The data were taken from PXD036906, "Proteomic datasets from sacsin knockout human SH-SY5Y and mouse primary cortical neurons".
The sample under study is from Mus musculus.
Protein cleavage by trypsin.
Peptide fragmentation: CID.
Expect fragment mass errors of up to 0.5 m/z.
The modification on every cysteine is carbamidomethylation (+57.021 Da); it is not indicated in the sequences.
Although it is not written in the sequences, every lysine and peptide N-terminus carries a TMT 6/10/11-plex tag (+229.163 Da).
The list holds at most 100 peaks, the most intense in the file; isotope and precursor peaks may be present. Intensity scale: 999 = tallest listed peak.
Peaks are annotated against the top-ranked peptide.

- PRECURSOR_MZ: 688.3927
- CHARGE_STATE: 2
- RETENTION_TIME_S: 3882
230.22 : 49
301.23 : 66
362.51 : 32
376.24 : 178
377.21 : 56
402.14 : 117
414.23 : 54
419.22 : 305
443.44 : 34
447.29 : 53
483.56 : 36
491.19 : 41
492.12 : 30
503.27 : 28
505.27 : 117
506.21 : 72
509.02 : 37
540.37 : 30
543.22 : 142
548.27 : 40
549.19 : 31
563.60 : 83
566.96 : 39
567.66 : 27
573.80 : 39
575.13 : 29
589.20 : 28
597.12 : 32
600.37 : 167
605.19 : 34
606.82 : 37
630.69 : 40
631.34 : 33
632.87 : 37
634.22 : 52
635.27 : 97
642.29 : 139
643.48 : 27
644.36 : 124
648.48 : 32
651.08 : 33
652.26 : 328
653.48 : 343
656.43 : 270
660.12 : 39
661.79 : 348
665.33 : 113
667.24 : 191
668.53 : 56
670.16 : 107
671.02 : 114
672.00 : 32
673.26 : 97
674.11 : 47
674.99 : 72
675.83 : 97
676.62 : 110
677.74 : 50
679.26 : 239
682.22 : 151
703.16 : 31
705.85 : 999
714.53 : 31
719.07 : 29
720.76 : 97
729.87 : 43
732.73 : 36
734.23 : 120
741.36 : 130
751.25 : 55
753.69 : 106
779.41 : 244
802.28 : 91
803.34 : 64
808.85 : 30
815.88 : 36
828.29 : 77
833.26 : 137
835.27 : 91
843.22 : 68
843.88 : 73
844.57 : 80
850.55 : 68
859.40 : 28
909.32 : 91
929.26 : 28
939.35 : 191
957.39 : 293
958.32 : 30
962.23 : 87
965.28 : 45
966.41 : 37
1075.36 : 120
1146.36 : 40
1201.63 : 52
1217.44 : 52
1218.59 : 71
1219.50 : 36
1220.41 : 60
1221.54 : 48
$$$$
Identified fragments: 301.23 b1, 402.14 y3-NH3, 414.23 b2, 419.22 y3, 543.22 b3, 548.27 y4, 635.27 y5, 642.29 b4, 643.48 b4 isotope, 679.26 precursor-H2O(2+), 734.23 y6, 741.36 b5, 828.29 b6, 833.26 y7, 939.35 b7-H2O, 957.39 b7, 958.32 b7 isotope, 962.23 y8, 1075.36 y9, 1201.63 b9
Proposed sequence: ALEVVSEPFR
ID confidence: 0.99
PTMs: only the fixed ones; Elemental formula: C60[13C]4H103N14[15N]O18; Monoisotopic mass: 1374.7710 Da; Precursor error: -0.1 ppm; Explained intensity: 26%; Cleavages seen: 8 of 9; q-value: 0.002